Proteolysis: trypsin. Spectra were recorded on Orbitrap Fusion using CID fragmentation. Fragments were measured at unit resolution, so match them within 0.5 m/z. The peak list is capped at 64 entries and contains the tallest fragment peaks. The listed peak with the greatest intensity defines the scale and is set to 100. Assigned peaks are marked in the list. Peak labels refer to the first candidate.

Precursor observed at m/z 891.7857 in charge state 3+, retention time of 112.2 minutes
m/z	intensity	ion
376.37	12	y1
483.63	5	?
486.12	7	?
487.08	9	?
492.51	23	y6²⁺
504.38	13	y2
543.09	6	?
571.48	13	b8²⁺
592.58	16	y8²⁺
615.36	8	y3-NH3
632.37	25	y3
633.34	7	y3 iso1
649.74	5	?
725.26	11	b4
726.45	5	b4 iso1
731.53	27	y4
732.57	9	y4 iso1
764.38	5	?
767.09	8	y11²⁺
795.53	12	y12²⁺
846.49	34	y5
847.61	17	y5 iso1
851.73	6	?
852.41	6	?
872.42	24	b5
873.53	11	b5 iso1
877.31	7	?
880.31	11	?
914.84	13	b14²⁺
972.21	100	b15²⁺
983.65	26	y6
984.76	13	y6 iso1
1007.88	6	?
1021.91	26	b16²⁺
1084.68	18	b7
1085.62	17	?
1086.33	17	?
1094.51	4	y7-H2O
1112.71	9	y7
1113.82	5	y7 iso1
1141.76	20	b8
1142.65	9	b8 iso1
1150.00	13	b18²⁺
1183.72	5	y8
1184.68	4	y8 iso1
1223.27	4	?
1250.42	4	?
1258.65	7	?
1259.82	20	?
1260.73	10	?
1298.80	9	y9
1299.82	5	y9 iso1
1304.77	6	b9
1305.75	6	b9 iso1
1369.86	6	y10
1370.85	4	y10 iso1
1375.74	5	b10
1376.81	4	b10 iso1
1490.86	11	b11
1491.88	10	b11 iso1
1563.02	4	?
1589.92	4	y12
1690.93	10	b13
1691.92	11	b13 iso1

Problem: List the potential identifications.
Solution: [+229.1629]-YTC[+57.0215]AFVLGYADAEHDVQQK[+229.1629]
Match probability: 0.99
Other possibilities: nothing close

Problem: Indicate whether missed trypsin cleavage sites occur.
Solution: Count: 0.

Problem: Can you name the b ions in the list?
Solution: b4, b5, b7, b8, b9, b10, b11, b13, b14, b15, b16 and b18.

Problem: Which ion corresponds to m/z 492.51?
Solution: The peak at m/z 492.51 belongs to y6²⁺, i.e. the last 6 residues (HDVQQK), charge 2+.